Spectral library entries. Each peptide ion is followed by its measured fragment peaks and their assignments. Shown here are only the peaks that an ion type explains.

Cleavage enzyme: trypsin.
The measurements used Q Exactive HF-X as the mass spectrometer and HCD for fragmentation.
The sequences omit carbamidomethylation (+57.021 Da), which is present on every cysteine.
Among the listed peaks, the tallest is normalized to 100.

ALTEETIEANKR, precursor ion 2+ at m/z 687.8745
157.136  70.47 a2
175.121  31.54 y1
185.131  59.64 b2
197.131  15.14 internal-LT-H2O
203.105  13.19 internal-TE-CO
213.090  8.71 internal-TE-H2O
215.143  8.15 internal-LT
231.100  32.59 internal-TE
268.169  17.83 b3-H2O
286.180  27.39 b3
303.217  5.78 y2
342.135  7.72 internal-TEE-H2O
360.145  17.31 internal-TEE
397.214  19.02 b4-H2O
415.226  7.54 b4
416.244  6.94 y7++
417.262  14.29 y3
461.194  6.60 internal-TEET
471.763  6.23 y8-H2O++
480.765  15.02 y8++
488.301  36.04 y4
526.259  7.85 b5-H2O
536.283  10.47 y9-H2O++
544.267  9.10 b5
545.288  20.89 y9++
586.806  22.65 y10-H2O++
595.812  100.00 y10++
617.345  60.50 y5
627.309  9.40 b6-H2O
645.311  6.49 b6
652.356  18.12 y11++
678.869  38.72 prec-H2O++
730.430  49.62 y6
740.393  6.25 b7-H2O
831.479  78.48 y7
960.524  62.55 y8
1089.567  40.29 y9
1172.605  5.31 y10-H2O
1190.617  46.90 y10
ID confidence: confident

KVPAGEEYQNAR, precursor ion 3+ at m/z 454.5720
101.073  19.81 imm Q
102.057  57.54 imm E
136.078  100.00 imm Y
175.121  20.20 y1
226.121  12.19 internal-PAG
228.172  12.51 b2
246.160  13.06 y2
355.165  27.87 internal-PAGE
360.204  45.10 y3
471.239  22.63 y4-NH3
484.212  29.38 internal-PAGEE
488.266  73.65 y4
582.330  18.52 b6
651.330  49.23 y5
711.378  31.70 b7
780.373  15.02 y6
ID confidence: confident